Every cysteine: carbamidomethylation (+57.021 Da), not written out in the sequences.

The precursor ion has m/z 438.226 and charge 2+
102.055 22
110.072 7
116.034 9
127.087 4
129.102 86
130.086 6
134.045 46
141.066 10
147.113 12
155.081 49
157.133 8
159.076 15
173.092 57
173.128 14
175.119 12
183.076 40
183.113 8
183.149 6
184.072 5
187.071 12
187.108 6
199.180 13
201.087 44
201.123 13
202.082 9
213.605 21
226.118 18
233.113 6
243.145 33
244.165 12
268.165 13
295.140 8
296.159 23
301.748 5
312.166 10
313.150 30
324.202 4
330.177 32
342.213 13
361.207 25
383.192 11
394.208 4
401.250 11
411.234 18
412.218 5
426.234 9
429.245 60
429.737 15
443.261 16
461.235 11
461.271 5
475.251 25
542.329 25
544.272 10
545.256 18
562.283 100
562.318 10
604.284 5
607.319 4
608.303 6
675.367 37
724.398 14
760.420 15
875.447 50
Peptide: EALSNKVD
ID confidence: secure, 99%
Elemental formula: C36H62N10O15; Calculated mass: 874.4396 Da; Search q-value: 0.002; From protein: Melanoma-associated antigen 4 (MAGEA4, P43358); Protein's organism: Homo sapiens; Cleavage: one end was not made by the enzyme; Order not fixed by the main ion series: E1-A2
Peak identities: a(1) = 102.055, y(1)-H2O = 116.034, y(1) = 134.045, a(2) = 173.092, b(2)-H2O = 183.076, b(2) = 201.087, y(2) = 233.113, b(3)-H2O = 296.159, int SNK-H2O = 312.166, int SNK = 330.177, int NKV = 342.213, y(3) = 361.207, b(4)-H2O = 383.192, int SNKV = 429.245, int LSNK = 443.261, y(4) = 475.251, y(5)-H2O = 544.272, y(5)-NH3 = 545.256, y(5) = 562.283, y(6) = 675.367, b(7)-H2O = 724.398, precursor = 875.447

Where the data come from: The sample was prepared from Homo sapiens. The sample was digested using trypsin. These spectra were measured on Q Exactive HF. Peaks come from MaxQuant's processed lists, in which most multiply charged fragments are given as 1+.